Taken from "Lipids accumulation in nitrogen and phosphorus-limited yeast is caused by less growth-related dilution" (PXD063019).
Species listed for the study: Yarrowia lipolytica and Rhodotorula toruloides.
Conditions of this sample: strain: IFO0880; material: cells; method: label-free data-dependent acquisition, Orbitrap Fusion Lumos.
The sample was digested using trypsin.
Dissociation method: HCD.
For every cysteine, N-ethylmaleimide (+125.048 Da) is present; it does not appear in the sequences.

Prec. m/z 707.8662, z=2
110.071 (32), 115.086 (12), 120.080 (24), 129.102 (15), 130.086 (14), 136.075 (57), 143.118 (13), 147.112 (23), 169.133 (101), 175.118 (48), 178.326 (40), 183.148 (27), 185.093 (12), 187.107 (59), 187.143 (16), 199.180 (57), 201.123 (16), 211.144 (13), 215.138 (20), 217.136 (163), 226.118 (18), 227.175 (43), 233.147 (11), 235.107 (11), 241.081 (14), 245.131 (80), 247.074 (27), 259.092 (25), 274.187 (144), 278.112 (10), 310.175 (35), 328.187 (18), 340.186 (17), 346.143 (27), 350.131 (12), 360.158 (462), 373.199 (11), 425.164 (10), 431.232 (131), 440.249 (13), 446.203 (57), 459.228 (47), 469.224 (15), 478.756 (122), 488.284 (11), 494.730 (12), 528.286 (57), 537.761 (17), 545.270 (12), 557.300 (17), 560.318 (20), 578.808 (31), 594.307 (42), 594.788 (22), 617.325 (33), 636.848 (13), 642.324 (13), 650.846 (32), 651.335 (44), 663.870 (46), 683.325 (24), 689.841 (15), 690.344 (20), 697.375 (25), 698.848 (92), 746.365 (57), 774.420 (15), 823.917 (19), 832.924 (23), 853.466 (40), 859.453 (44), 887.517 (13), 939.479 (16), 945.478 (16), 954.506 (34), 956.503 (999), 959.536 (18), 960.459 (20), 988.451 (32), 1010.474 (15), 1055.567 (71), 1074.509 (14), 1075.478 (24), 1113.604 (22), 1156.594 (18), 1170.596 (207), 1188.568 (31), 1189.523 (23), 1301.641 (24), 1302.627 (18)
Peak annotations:
175.118 → y1
274.187 → y2
488.284 → y4
617.325 → y5
746.365 → y6
859.453 → y7
956.503 → y8
478.756 → y8^2
1055.567 → y9
528.286 → y9^2
1170.596 → y10
1301.641 → y11
245.131 → b2
360.158 → b3
459.228 → b4
939.479 → y8-17
642.324 → y11-18^2
217.136 → a2
431.232 → a4
183.148 → int. PL-28
211.144 → int. PL
241.081 → int. EE-18
247.074 → int. MD
259.092 → int. EE
340.186 → int. PLE
346.143 → int. MDV
683.325 → int. PLEEVD
Potential peptides: {"LMDVPLEEVDVR": "99%"}
Modified residues: none
Formula: C61H103N15O21S
Monoisotopic mass: 1413.7174 Da
Mass error: +0.3 ppm
Cleavages seen: 10 of 11
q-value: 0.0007
Neutral mass: 1413.718 Da
Residues the ladder does not order: V9-D10